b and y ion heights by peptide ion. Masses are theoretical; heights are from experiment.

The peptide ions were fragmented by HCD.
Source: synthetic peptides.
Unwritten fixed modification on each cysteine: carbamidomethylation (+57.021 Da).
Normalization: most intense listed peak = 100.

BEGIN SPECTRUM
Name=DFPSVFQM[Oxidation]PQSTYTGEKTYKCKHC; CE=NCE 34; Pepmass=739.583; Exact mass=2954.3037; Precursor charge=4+
m/z (Th);Rel. Int. %;ion
179.048;100;y1
316.107;50;y2
994.454;41;y16(2+)
706.326;40;y11(2+)
881.898;31;y14(2+)
263.103;22;b2
787.858;14;y12(2+)
655.803;13;y10(2+)
838.382;13;y13(2+)
996.439;12;y7
663.305;12;y16(3+)
444.202;8;y3
604.233;8;y4
895.391;7;y6
1067.971;5;y17(2+)
562.771;4;y8(2+)
546.256;3;b5
299.135;3;y6(3+)
360.155;3;b3
END SPECTRUM

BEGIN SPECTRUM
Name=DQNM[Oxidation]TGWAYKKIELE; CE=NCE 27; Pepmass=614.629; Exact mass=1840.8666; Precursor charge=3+
m/z (Th);Rel. Int. %;ion
799.898;100;y13(2+)
244.093;42;b2
669.359;24;y11(2+)
742.876;22;y12(2+)
618.835;18;y10(2+)
148.060;16;y1
791.372;14;b13(2+)
497.284;11;y8(2+)
261.145;9;y2
358.136;4;b3
505.171;4;b4
631.366;3;y5
461.766;3;y7(2+)
993.562;3;y8
759.461;3;y6
590.324;3;y9(2+)
922.524;3;y7
390.187;2;y3
663.240;1;b6
503.271;1;y4
606.219;1;b5
1236.662;1;y10
1179.641;1;y9
380.234;1;y6(2+)
END SPECTRUM

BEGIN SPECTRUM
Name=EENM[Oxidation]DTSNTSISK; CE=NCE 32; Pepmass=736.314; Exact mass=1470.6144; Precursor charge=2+
m/z (Th);Rel. Int. %;ion
234.145;100;y2
952.458;72;y9
736.384;69;y7
837.431;53;y8
434.261;36;y4
347.229;27;y3
649.352;24;y6
535.309;23;y5
147.113;21;y1
607.272;14;y11(2+)
1099.494;13;y10
259.092;13;b2
373.135;10;b3
1213.536;8;y11
550.250;8;y10(2+)
520.171;4;b4
END SPECTRUM

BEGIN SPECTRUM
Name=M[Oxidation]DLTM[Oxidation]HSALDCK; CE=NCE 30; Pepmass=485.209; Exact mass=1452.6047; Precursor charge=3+
m/z (Th);Rel. Int. %;ion
307.143;100;y2
147.113;38;y1
539.736;38;y9(2+)
693.324;35;y6
606.292;31;y5
263.070;20;b2
535.254;20;y4
422.170;19;y3
596.278;19;y10(2+)
415.695;13;y7(2+)
653.792;12;y11(2+)
489.213;12;y8(2+)
830.383;11;y7
376.154;7;b3
END SPECTRUM

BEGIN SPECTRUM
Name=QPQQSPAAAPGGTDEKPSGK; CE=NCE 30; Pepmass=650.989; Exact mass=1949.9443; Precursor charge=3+
m/z (Th);Rel. Int. %;ion
536.767;100;y11(2+)
1072.527;40;y11
861.431;20;y8
691.849;19;y15(2+)
388.219;18;y4
975.474;17;y10
226.119;17;b2
354.177;17;b3
572.286;15;y12(2+)
488.241;14;y10(2+)
976.485;11;b10
879.432;9;b9
808.395;9;b8
1143.564;6;y12
147.113;6;y1
204.134;6;y2
918.453;6;y9
735.365;5;y16(2+)
737.358;4;b7
760.384;4;y7
863.424;4;y18(2+)
END SPECTRUM

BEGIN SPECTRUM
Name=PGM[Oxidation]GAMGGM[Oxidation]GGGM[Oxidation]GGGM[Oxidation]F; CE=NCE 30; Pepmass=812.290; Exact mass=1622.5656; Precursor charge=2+
m/z (Th);Rel. Int. %;ion
313.122;100;y2
822.294;73;b9
993.359;55;b12
430.175;55;b5
484.186;42;y5
302.117;37;b3
802.286;32;y9
370.143;29;y3
561.216;26;b6
359.138;24;b4
1140.394;24;b13
879.316;24;b10
1311.458;23;b16
688.243;23;y7
936.337;22;b11
631.221;20;y6
166.086;15;y1
675.259;12;b8
155.081;11;b2
427.165;11;y4
745.264;11;y8
1063.364;8;y12
END SPECTRUM

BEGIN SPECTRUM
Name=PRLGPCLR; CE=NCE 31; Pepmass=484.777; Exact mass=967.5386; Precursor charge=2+
m/z (Th);Rel. Int. %;ion
715.392;100;y6
175.119;69;y1
602.308;52;y5
254.161;52;b2
794.434;25;b7
436.250;22;y7(2+)
681.350;21;b6
341.179;21;b6(2+)
545.286;15;y4
424.267;9;b4
288.203;6;y2
367.245;5;b3
261.163;4;b5(2+)
521.319;4;b5
397.721;3;b7(2+)
448.234;2;y3
END SPECTRUM

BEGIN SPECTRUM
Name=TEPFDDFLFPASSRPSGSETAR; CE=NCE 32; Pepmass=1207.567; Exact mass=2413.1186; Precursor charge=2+
m/z (Th);Rel. Int. %;ion
855.434;100;y16(2+)
912.947;71;y17(2+)
1092.521;56;y20(2+)
175.119;18;y1
804.385;15;y8
347.204;12;y3
651.823;11;y13(2+)
725.358;7;y14(2+)
781.900;4;y15(2+)
965.425;4;b8
246.156;3;y2
231.098;3;b2
1112.494;3;b9
1302.640;3;y13
852.341;3;b7
END SPECTRUM

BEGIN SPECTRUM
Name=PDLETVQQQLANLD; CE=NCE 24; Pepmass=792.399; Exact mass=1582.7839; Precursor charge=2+
m/z (Th);Rel. Int. %;ion
783.388;100;b7
655.330;97;b6
247.129;85;y2
455.214;84;b4
929.469;63;y8
1039.505;61;b9
556.261;53;b5
361.172;52;y3
1223.627;51;b11
911.447;48;b8
1152.589;47;b10
801.410;38;y7
1337.670;37;b12
432.209;33;y4
673.352;32;y6
326.171;31;b3
545.293;28;y5
213.087;24;b2
1129.585;10;y10
1028.537;9;y9
END SPECTRUM

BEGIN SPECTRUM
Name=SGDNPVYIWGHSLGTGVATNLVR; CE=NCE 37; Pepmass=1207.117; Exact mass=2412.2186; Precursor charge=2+
m/z (Th);Rel. Int. %;ion
1381.755;100;y14
1567.834;98;y15
1187.674;66;y12
987.558;52;y10
175.119;47;y1
570.252;38;b6
1324.733;35;y13
1100.642;22;y11
471.183;19;b5
374.131;16;b4
733.315;14;b7
602.362;12;y5
END SPECTRUM

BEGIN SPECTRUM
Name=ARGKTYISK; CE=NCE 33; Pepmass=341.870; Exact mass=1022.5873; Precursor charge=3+
m/z (Th);Rel. Int. %;ion
234.145;100;y2
147.113;57;y1
413.262;42;b4
347.229;28;y3
677.373;24;b6
228.146;15;b2
257.658;10;b5(2+)
510.292;10;y4
285.167;8;b3
339.190;7;b6(2+)
514.310;6;b5
END SPECTRUM